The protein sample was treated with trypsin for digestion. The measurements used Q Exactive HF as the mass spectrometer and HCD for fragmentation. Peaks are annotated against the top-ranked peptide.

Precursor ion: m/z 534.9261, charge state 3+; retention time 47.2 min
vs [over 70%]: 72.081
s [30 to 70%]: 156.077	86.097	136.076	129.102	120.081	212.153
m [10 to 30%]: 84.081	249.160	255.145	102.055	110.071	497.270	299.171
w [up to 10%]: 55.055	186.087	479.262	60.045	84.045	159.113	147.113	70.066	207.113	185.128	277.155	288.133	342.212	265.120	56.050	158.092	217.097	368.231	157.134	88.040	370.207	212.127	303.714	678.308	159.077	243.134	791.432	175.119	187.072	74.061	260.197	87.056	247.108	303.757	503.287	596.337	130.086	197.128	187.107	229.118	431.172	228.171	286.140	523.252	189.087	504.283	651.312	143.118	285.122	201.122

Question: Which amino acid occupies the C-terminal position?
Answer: Histidine, written H.

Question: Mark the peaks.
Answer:
- y1, 156.077
- y2, 255.145
- y3, 368.231
- y4, 497.270
- y5, 596.337
- b2, 228.171
- b4, 504.283
- y4-H2O, 479.262
- internal-GE-CO, 159.077
- internal-SV-CO, 159.113
- internal-GE, 187.072
- internal-SV, 187.107
- internal-VE-CO, 201.122
- internal-VE, 229.118
- internal-EI, 243.134
- Imm-S, 60.045
- Imm-V, 72.081
- Imm-E-H2O, 84.045
- Imm-K-NH3, 84.081
- Imm-L/I, 86.097
- Imm-D, 88.040
- Imm-E, 102.055
- Imm-H, 110.071
- Imm-F, 120.081

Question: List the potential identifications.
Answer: VKEFDGEDSVEIVH
Reliability: very high, 99%

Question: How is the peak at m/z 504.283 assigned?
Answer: The ion b4 accounts for m/z 504.283: the first 4 residues (VKEF), charge 1+.